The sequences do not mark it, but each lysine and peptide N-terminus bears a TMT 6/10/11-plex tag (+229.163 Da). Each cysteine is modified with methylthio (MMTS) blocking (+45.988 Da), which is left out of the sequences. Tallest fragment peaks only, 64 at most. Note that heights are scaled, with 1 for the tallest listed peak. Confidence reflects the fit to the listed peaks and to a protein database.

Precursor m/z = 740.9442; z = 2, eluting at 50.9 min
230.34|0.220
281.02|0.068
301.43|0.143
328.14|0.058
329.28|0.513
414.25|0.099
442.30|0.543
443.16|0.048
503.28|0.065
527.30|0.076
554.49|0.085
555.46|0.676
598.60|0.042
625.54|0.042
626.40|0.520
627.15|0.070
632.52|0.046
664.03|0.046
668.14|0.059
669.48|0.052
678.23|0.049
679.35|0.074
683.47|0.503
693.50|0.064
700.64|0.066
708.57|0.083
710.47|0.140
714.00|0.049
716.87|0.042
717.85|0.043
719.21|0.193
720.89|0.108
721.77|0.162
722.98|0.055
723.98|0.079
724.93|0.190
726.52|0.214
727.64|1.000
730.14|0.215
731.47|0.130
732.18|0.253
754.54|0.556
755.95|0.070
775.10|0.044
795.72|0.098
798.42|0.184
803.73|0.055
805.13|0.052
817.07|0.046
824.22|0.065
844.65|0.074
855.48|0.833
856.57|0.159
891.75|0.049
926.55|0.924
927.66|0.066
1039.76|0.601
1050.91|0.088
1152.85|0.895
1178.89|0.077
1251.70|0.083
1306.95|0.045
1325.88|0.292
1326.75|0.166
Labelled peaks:
y6: 727.64
y7 +A: 798.42
y8 +G: 855.48
y9 +A: 926.55
y10 +L: 1039.76
y11 +L: 1152.85
b1 +V: 329.28
b2 +L: 442.30
b3 +L: 555.46
b4 +A: 626.40
b5 +G: 683.47
b6 +A: 754.54
b10: 1178.89
b11 +Q: 1306.95
y6-17: 710.47
a4: 598.60
a6: 726.52
y3-17 or a2: 414.25
precursor-18^2: 732.18
b2 isotope: 443.16
y8 isotope: 856.57
y9 isotope: 927.66
Putative IDs:
- VLLAGAPQAQQR: 0.99
PTMs: only the fixed ones
Chemical formula: C62[13C]4H114N19[15N]O18
Monoisotopic mass: 1479.8725 Da
Error: +0.9 ppm
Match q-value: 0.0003
Source protein: Lysyl oxidase homolog 1 (LOXL1, Q08397)
Protein's organism: Homo sapiens
Measured neutral mass: 1479.874 Da
Order not fixed by the main ion series: P7-Q10

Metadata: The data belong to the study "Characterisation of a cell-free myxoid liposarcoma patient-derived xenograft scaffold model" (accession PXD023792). The sample material stems from Homo sapiens. Recorded for this sample: material: decellularised tumour scaffold; clinical group: myxoid liposarcoma. Peptides were produced with trypsin as the protease. Fragmentation by CID; spectra measured on Orbitrap Fusion. Expect fragment mass errors of up to 0.5 m/z.